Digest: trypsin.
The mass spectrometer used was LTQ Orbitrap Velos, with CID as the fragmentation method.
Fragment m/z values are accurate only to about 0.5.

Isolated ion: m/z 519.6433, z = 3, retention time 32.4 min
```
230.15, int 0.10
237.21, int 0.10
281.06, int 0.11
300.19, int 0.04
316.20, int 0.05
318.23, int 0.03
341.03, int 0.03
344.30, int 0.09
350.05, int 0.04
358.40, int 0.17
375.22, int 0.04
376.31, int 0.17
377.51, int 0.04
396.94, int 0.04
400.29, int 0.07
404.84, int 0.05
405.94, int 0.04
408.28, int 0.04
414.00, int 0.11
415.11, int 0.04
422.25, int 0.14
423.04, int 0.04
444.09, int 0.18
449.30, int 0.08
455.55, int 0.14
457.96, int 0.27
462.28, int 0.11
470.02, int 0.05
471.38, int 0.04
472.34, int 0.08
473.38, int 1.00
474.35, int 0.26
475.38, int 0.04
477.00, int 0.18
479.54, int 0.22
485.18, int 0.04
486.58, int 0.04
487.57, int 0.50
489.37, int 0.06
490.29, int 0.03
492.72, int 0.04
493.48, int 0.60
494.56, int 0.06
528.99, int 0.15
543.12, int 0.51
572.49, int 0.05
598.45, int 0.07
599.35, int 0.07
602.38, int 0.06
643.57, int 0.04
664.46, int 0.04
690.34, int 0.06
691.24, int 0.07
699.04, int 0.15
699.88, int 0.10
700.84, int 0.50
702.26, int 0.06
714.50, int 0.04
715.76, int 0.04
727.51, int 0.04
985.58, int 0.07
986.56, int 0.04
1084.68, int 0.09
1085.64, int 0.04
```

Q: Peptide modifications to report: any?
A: Yes (a TMT 6/10/11-plex tag on the N-terminus and a TMT 6/10/11-plex tag on K10).

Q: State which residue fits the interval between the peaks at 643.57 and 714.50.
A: The residue mass of alanine (A) is 71.04, which matches the gap of 70.93.

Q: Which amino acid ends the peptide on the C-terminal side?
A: It is lysine (K).

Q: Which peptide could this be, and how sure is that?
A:
  (+229.16)-AREEQAAVPK(+229.16) | 99%

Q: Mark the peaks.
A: 376.31 is y1 | 473.38 is y2 | 237.21 is y2^2 | 572.49 is y3 | 643.57 is y4 | 714.50 is y5 | 486.58 is y7^2 | 457.96 is b6^2 | 985.58 is b7 | 493.48 is b7^2 | 1084.68 is b8 | 543.12 is b8^2 | 422.25 is b5^2 or y6^2 | 474.35 is y2 iso1 | 986.56 is b7 iso1 | 1085.64 is b8 iso1

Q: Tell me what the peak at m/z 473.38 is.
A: m/z 473.38 is labelled y2, which refers to the last 2 residues (PK), charge 1+.

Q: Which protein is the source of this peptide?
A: 4-hydroxy-3-methylbut-2-en-1-yl diphosphate synthase (ferredoxin), chloroplastic (PECAL_5P08850, A0A8J2ST12), residues 377 to 386; the same sequence is also encoded elsewhere (other genes: 1).

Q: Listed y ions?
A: y1, y2, y3, y4, y5 and y7.